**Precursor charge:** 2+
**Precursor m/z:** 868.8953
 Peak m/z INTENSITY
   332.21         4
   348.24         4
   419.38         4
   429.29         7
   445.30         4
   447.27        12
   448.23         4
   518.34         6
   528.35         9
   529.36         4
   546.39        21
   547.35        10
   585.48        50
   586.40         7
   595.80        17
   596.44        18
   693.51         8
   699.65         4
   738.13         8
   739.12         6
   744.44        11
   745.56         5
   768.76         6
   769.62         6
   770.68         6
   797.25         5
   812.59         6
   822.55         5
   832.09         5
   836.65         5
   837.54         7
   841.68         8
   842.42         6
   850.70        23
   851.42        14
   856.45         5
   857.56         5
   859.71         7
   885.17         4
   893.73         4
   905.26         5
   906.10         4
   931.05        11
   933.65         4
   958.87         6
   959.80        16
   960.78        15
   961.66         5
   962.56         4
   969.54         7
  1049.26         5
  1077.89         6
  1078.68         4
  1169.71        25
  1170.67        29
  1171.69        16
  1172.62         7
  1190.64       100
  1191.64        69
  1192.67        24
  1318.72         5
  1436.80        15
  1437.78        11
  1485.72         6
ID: LSW(diox)SDM(ox)FETFLANK
Confidence: 0.40
Next best: none found
Precursor neutral mass: 1735.776 Da
Fragment matches: {"y3": 332.21, "b3": 419.38, "y4": 445.30, "y6": 693.51, "y13^2": 812.59, "y7": 822.55, "y8": 969.54, "y11": 1318.72}

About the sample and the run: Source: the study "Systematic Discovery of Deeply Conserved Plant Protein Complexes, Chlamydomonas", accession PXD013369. The sample under study is from Chlamydomonas reinhardtii. The sample: run type: fraction series; strain: UTEX 2337 (cell wall-less); material: whole cells; extract: nuclear extract (CelLytic PN kit); method: size exclusion fractionation (BioSep-SEC-s4000), Orbitrap Fusion; fraction: 27. Proteins were subjected to digestion with trypsin. MS2 resolution: low (0.5 m/z tolerance).